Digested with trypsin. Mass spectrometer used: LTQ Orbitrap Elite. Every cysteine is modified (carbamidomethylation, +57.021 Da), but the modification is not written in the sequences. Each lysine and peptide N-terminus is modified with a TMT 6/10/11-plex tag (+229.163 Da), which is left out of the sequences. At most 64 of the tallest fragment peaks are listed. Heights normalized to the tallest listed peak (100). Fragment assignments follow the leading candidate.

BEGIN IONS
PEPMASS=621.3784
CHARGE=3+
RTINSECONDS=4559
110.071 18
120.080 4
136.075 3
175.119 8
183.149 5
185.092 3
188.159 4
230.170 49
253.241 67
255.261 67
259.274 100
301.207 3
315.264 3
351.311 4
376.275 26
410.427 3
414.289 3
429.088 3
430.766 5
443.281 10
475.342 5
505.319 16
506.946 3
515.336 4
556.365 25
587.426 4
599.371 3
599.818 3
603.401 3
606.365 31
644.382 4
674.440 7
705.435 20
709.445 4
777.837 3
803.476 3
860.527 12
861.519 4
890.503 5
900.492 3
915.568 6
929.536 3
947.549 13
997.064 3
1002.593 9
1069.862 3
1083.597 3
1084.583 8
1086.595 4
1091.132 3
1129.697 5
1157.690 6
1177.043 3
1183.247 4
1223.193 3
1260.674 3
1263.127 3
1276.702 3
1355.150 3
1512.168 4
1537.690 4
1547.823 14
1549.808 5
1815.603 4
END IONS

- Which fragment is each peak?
  376.275 y1 +K | 505.319 y2 +E | 606.365 y3 +T | 705.435 y4 +V | 915.568 y6 +PI | 1002.593 y7 +S | 587.426 b1 +K | 860.527 b4 +TGD | 430.766 b4++ | 947.549 b5 +S | 1157.690 b7 +PI | 929.536 b5-H2O | 1129.697 a7 | 230.170 cleaved tag

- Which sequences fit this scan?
  KTGDSPIVTEK - secure, 99%

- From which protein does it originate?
  Fibronectin type-III domain-containing protein (MGAL_10B092166, A0A8B6BZ99), residues 72 to 82.

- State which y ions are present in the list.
  y1, y2, y3, y4, y6 and y7.

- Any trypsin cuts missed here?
  Cleavage did not occur after K1; the total is 1.